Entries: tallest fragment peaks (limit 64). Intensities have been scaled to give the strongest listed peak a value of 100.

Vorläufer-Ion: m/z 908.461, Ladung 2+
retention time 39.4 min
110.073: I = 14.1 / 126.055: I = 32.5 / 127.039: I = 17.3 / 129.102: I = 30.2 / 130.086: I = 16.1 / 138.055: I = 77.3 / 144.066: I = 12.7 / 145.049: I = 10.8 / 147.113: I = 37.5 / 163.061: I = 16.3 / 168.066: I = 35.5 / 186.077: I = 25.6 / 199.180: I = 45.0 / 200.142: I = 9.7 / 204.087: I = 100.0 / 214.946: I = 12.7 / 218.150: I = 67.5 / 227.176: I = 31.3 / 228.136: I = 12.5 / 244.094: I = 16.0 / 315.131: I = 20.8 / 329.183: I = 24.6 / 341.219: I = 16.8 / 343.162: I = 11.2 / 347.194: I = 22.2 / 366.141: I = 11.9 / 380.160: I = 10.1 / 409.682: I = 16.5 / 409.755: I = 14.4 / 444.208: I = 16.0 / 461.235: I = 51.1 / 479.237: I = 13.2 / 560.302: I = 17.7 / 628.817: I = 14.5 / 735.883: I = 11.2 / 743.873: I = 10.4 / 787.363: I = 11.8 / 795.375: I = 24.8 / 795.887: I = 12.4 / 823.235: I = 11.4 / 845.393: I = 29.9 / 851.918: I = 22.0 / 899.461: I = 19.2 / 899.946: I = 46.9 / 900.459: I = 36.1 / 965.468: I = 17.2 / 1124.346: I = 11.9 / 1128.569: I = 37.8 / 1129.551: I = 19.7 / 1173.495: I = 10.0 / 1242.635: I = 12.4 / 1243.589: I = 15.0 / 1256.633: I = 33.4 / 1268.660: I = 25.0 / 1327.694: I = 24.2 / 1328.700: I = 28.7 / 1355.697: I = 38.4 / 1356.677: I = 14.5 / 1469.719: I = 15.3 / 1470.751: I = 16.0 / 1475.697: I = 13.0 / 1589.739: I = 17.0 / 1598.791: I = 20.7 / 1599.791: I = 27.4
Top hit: ILNSEANRTEQVNEAK - 0.99
Modified residues: none
Intensity explained: 56%
Cleavages seen: 9 of 15
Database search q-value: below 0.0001
From protein: Band 7 domain-containing protein (DPMN_116482, A0A9D4KNN3)
Fragment matches: 129.102 [y1-18] | 130.086 [y1-17] | 147.113 [y1] | 199.180 [a2] | 218.150 [y2] | 227.176 [b2] | 228.136 [LN internal] | 244.094 [NE internal] | 315.131 [EAN internal] | 329.183 [y3-18] | 341.219 [b3] | 343.162 [VNE internal] | 347.194 [y3] | 444.208 [y4-17] | 461.235 [y4] | 560.302 [y5] | 628.817 [b11^2] | 795.375 [y14^2] | 851.918 [y15^2] | 899.461 [p-18^2] | 899.946 [p-17^2] | 900.459 [y8-18] | 1128.569 [b10] | 1256.633 [b11] | 1327.694 [a12] | 1328.700 [a12 M+1] | 1355.697 [b12] | 1469.719 [b13] | 1475.697 [y13] | 1589.739 [y14] | 1598.791 [b14] | 1599.791 [b14 M+1]

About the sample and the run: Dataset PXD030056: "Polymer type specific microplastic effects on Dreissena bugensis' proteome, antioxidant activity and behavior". The biological material was derived from Dreissena rostriformis bugensis. Sample details: material: digestive gland. Cleaved with trypsin. Instrument | Q Exactive HF-X.